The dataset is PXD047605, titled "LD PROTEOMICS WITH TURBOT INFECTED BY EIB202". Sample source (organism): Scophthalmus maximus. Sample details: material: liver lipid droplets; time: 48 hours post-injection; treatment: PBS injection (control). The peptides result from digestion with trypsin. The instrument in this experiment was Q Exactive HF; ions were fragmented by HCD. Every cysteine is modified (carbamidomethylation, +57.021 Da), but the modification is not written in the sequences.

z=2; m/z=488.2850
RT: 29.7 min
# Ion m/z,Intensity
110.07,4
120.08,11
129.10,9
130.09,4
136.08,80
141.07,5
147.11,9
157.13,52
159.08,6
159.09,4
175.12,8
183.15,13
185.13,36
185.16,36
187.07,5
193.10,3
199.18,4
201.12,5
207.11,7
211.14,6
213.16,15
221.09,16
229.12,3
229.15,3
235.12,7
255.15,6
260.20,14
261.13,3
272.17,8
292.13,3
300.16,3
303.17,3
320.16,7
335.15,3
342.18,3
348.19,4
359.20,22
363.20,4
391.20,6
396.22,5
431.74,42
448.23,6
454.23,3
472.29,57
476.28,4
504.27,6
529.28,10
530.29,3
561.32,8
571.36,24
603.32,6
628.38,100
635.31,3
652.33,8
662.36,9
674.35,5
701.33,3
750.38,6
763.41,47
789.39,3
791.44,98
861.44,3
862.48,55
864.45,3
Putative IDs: {"LAYGVLSPR": "firm, 99%"}
Monoisotopic mass: 974.5549 Da | Precursor mass error: +0.5 ppm | Explained intensity: 68% | Bonds covered: 8 of 8 | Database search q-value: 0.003 | Measured neutral mass: 974.555 Da
Identified fragments: 628.38 [y(6)+] | 791.44 [y(7)+] | 136.08 [imm(Y)] | 472.29 [y(4)+] | 862.48 [y(8)+] | 157.13 [a(2)+] | 185.13 [b(2)+] | 185.16 [int VL-CO] | 571.36 [y(5)+] | 359.20 [y(3)+] | 221.09 [int YG] | 213.16 [int VL] | 175.12 [y(1)+] | 272.17 [y(2)+] | 320.16 [int YGV] | 255.15 [y(2)-NH3+] | 391.20 [int AYGV] | 396.22 [y(7)++] | 201.12 [int LS] | 348.19 [b(3)+] | 342.18 [y(3)-NH3+] | 292.13 [int AYG] | 193.10 [int YG-CO]